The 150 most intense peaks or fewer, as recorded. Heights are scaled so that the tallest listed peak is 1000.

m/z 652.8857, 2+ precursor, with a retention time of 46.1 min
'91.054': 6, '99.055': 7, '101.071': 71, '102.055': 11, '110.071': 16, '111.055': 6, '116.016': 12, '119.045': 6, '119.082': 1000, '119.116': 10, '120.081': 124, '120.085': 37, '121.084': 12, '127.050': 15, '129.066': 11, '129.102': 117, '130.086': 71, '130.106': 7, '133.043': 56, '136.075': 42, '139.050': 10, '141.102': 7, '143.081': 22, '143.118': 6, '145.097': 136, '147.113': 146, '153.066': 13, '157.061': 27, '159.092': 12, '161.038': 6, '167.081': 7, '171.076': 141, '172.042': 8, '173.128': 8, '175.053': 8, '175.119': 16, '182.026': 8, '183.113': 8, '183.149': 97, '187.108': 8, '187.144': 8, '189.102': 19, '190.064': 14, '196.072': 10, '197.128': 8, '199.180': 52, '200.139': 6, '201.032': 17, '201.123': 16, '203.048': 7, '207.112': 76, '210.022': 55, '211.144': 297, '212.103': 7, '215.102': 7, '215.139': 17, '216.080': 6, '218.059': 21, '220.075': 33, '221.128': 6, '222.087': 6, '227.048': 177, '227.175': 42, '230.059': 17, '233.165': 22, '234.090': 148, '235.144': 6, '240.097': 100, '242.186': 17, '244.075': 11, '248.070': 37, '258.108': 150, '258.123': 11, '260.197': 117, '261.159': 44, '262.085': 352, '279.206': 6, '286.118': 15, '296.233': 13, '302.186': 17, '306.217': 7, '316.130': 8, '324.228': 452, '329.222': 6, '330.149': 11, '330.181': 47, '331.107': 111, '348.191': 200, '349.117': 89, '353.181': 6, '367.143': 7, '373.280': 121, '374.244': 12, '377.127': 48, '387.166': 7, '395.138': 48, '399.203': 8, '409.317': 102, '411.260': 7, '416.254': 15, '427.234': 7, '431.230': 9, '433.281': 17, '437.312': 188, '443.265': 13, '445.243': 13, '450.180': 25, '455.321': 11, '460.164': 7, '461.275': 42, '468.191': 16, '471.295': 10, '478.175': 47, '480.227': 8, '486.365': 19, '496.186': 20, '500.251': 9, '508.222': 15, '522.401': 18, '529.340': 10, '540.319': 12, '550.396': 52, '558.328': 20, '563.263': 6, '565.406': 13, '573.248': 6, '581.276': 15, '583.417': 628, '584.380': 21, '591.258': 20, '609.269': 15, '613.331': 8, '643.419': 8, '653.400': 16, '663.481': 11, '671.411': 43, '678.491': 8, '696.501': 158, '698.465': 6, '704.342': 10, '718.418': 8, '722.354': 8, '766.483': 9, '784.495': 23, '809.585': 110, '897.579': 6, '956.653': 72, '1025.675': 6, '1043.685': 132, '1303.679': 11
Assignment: TC(+57.02)SFLIPLLIK
Certainty: firm, 99%
Formula: C62H105N13O15S
Theoretical neutral mass: 1303.7574 Da
Explained intensity: 50%
Bond coverage: 9 of 10
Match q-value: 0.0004
Source protein: ATP-dependent RNA helicase (PF3D7_1021500, Q8IJI8)
Position in protein: 233-243
Observed mass: 1303.757 Da
Order taken from the database: T1-C2
Interpreted peaks: 120.081: immonium F, 121.084: immonium F iso1, 129.102: y1-H2O, 130.086: y1-NH3, 130.106: y1-H2O iso1, 133.043: immonium C(cam), 147.113: y1, 234.090: a2, 242.186: y2-H2O, 244.075: b2-H2O, 260.197: y2, 262.085: b2, 324.228: LIP internal, 330.181: SFL-H2O internal, 331.107: b3-H2O, 348.191: SFL internal, 349.117: b3, 373.280: y3, 374.244: FLI internal, 377.127: C(+57.02)SF-H2O internal, 395.138: C(+57.02)SF internal, 437.312: LIPL internal, 461.275: SFLI internal, 468.191: a4, 471.295: FLIP internal, 478.175: b4-H2O, 486.365: y4, 496.186: b4, 508.222: C(+57.02)SFL internal, 581.276: a5, 583.417: y5, 591.258: b5-H2O, 609.269: b5, 696.501: y6, 704.342: b6-H2O, 722.354: b6, 809.585: y7, 956.653: y8, 1025.675: y9-H2O, 1043.685: y9

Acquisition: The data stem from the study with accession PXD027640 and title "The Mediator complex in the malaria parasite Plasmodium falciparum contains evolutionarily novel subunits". Sample: Plasmodium falciparum 3D7. The study asks whether Plasmodium falciparum has a Mediator complex. It identifies interaction partners of the conserved Mediator subunit PfMed31 by co-immunoprecipitation of HA-tagged PfMed31 from parasites, followed by mass spectrometry. Only one pull-down run is deposited. Co-immunoprecipitation of HA-tagged PfMed31 from P. falciparum 3D7 parasites; bound proteins analysed by LC-MS/MS on a Q Exactive. Experimental condition: strain: 3D7; genotype: PfMed31 HA-tagged; treatment: bait: PfMed31-HA. The proteins were cleaved with trypsin. Instrument = Q Exactive.